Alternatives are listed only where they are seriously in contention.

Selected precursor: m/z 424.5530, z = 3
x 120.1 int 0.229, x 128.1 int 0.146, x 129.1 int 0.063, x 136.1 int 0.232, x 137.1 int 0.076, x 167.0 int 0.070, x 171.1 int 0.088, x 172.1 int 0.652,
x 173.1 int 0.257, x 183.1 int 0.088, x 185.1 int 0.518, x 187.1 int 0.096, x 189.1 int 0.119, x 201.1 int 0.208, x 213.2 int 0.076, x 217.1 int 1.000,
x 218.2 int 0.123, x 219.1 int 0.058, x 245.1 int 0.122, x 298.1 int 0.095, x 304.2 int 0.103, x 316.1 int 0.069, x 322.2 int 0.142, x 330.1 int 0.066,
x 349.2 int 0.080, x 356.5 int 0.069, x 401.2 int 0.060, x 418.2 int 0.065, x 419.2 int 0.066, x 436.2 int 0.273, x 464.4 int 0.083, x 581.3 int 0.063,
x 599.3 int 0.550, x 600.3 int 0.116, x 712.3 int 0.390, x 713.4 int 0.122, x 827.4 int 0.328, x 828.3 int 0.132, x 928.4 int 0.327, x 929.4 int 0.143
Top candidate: MIVTDIYNHR[+10.0083] (99%)
Formula: C49[13C]6H88N12[15N]4O16S | Theoretical neutral mass: 1270.6368 Da | Precursor error: +0.3 ppm | Intensity explained: 63% | Protein match: Ubiquitin carboxyl-terminal hydrolase 15 (USP15, Q9Y4E8) | Protein's organism: Homo sapiens
Annotation:
x 120.1 int 0.229 assignment ?, x 128.1 int 0.146 assignment ?, x 129.1 int 0.063 assignment ?, x 136.1 int 0.232 assignment imm Y, x 137.1 int 0.076 assignment ?, x 167.0 int 0.070 assignment y1-H2O, x 171.1 int 0.088 assignment ?, x 172.1 int 0.652 assignment ?,
x 173.1 int 0.257 assignment ?, x 183.1 int 0.088 assignment ?, x 185.1 int 0.518 assignment y1, x 187.1 int 0.096 assignment ?, x 189.1 int 0.119 assignment ?, x 201.1 int 0.208 assignment ?, x 213.2 int 0.076 assignment ?, x 217.1 int 1.000 assignment a2,
x 218.2 int 0.123 assignment ?, x 219.1 int 0.058 assignment ?, x 245.1 int 0.122 assignment b2, x 298.1 int 0.095 assignment ?, x 304.2 int 0.103 assignment y2-H2O, x 316.1 int 0.069 assignment a3, x 322.2 int 0.142 assignment y2, x 330.1 int 0.066 assignment ?,
x 349.2 int 0.080 assignment ?, x 356.5 int 0.069 assignment ?, x 401.2 int 0.060 assignment ?, x 418.2 int 0.065 assignment y3-H2O, x 419.2 int 0.066 assignment ?, x 436.2 int 0.273 assignment y3, x 464.4 int 0.083 assignment ?, x 581.3 int 0.063 assignment y4-H2O,
x 599.3 int 0.550 assignment y4, x 600.3 int 0.116 assignment y4 iso1, x 712.3 int 0.390 assignment y5, x 713.4 int 0.122 assignment y5 iso1, x 827.4 int 0.328 assignment y6, x 828.3 int 0.132 assignment y6 iso1, x 928.4 int 0.327 assignment y7, x 929.4 int 0.143 assignment y7 iso1

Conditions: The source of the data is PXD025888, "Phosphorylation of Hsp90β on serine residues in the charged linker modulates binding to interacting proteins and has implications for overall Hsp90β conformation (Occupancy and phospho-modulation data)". The sample material stems from Homo sapiens. Instrument of acquisition: Orbitrap Fusion. Fragments were measured at unit resolution, so match them within 0.5 m/z.